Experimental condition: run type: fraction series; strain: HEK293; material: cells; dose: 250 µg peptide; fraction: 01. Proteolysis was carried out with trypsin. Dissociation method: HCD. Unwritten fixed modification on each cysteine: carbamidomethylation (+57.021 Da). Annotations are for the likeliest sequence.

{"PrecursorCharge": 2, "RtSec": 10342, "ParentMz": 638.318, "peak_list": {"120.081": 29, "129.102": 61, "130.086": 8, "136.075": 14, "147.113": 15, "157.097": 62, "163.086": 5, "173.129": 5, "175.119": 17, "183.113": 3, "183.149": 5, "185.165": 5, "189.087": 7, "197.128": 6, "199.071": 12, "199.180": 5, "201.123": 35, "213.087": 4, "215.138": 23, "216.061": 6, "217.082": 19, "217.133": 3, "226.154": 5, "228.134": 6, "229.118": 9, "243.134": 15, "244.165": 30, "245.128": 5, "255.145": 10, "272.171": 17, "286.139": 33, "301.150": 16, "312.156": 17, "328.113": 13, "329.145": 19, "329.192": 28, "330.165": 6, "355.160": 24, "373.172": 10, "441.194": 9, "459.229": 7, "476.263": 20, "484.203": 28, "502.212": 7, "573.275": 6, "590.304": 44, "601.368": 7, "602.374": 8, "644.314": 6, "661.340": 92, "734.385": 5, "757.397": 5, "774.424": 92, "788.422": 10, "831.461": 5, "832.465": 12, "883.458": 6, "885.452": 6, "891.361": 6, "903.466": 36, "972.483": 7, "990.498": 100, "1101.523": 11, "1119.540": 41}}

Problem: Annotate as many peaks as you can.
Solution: 175.119 y1 +R; 272.171 y2 +P; 329.192 y3 +G; 476.263 y4 +F; 590.304 y5 +N; 661.340 y6 +A; 774.424 y7 +L; 903.466 y8 +E; 990.498 y9 +S; 1119.540 y10 +E; 157.097 b1 +(carb)-L; 286.139 b2 +E; 373.172 b3 +S; 502.212 b4 +E; 1101.523 b10; 255.145 y2-NH3; 573.275 y5-NH3; 644.314 y6-NH3; 757.397 y7-NH3; 885.452 y8-H2O; 972.483 y9-H2O; 355.160 b3-H2O; 484.203 b4-H2O; 129.102 a1; 189.087 int(ES-CO); 199.071 int(ES-H2O); 215.138 int(EL-CO); 217.082 int(ES); 243.134 int(EL); 312.156 int(SEL-H2O); 330.165 int(SEL); 120.081 imm(F)

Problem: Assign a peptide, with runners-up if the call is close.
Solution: (carb)-LESELANFGPR (99%)

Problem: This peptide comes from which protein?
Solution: Structural maintenance of chromosomes protein 1A (SMC1A, Q14683), residues 737 to 747.

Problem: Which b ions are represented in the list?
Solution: b1, b2, b3, b4 and b10.

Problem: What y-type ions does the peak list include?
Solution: y1, y2, y3, y4, y5, y6, y7, y8, y9 and y10.